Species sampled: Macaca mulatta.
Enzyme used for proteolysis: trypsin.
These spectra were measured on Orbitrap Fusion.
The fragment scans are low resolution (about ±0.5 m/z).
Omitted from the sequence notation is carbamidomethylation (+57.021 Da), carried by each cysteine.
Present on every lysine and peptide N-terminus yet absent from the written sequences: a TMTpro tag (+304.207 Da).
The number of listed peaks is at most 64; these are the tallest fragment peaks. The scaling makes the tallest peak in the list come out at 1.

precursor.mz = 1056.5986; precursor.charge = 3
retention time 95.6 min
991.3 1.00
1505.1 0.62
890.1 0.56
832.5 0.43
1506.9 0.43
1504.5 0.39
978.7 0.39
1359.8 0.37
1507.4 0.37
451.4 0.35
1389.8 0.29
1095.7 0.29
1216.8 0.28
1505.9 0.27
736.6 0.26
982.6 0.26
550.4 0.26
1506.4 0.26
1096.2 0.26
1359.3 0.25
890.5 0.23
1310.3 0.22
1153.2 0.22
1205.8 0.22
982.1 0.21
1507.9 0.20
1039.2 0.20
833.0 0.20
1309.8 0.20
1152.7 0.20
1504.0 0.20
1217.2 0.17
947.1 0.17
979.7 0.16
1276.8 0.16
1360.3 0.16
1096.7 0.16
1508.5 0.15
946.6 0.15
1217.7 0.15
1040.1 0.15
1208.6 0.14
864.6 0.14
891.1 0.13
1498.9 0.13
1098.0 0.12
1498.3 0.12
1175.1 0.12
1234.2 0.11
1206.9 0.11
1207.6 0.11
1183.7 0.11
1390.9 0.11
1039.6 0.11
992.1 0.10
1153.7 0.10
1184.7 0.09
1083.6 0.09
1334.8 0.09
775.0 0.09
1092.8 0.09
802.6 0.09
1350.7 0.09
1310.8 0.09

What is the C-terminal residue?
K, that is, lysine.

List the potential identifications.
1) PVSLTGKQEDDLANINQWVK - 99%

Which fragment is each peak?
1505.1 is y10+, 890.1 is b11++, 832.5 is b10++, 978.7 is y5+, 451.4 is y1+, 1389.8 is y9+, 1095.7 is b15++, 1216.8 is b17++, 1505.9 is y10+ iso1, 736.6 is y3+, 550.4 is y2+, 1359.3 is b19++, 1205.8 is y7+, 982.1 is b13++, 1039.2 is b14++, 1309.8 is b18++, 1152.7 is b16++, 979.7 is y5+ iso1, 1276.8 is y8+, 946.6 is b12++, 864.6 is y4+, 1234.2 is y16++, 1206.9 is y7+ iso1, 1183.7 is y15++, 1390.9 is y9+ iso1, 775.0 is b9++, 802.6 is b5+

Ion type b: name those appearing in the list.
b5, b9, b10, b11, b12, b13, b14, b15, b16, b17, b18 and b19.